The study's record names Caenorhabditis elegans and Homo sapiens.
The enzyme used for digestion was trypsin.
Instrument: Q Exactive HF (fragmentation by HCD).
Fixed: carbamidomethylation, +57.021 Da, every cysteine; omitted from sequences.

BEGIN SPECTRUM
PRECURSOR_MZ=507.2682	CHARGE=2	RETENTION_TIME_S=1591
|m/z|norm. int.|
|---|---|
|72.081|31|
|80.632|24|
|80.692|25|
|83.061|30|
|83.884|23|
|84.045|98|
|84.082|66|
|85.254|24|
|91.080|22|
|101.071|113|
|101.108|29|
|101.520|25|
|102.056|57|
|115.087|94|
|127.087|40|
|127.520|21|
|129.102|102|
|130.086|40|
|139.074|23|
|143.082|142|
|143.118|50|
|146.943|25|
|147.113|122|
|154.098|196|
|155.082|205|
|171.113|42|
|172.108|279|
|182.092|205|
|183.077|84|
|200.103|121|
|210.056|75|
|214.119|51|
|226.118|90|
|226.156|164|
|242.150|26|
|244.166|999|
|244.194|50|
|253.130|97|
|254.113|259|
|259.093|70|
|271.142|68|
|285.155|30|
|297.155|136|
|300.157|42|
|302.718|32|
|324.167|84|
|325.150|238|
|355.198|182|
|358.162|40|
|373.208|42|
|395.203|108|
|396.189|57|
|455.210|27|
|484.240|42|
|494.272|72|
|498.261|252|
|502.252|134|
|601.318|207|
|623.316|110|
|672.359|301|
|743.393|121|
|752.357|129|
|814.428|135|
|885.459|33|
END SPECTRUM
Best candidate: QAAAAVEEPK
P(correct): 99%
Molecular formula: C43H72N12O16
Calculated monoisotopic mass: 1012.5189 Da
Error: +2.9 ppm
Matched intensity: 84%
Bond coverage: 9 of 9
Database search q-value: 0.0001
From protein: Calponin homology domain-containing protein (chdp-1, P91027)
Residues: 285-294
Order not fixed by the main ion series: none
Labelled peaks:
imm V 72.08
imm E-H2O 84.05
imm K-NH3 84.08
a1+ 101.07
imm K 101.11
imm E 102.06
internal-AA-CO 115.09
y1-H2O+ 129.10
y1-NH3+ 130.09
internal-AA 143.08
internal-AV-CO 143.12
y1+ 147.11
internal-AV 171.11
a2+ 172.11
b2-H2O+ 182.09
b2-NH3+ 183.08
b2+ 200.10
internal-AAA 214.12
y2-H2O+ 226.16
internal-AAV 242.15
y2+ 244.17
b3-H2O+ 253.13
b3-NH3+ 254.11
internal-EE 259.09
b3+ 271.14
internal-AAAA 285.16
internal-AVE 300.16
b4-H2O+ 324.17
b4-NH3+ 325.15
y3-H2O+ 355.20
internal-VEE 358.16
y3+ 373.21
b5-H2O+ 395.20
b5-NH3+ 396.19
internal-VEEP 455.21
y4-H2O+ 484.24
b6-H2O+ 494.27
prec-H2O++ 498.26
y4+ 502.25
y5+ 601.32
b7-H2O+ 623.32
y6+ 672.36
y7+ 743.39
b8-H2O+ 752.36
y8+ 814.43
y9+ 885.46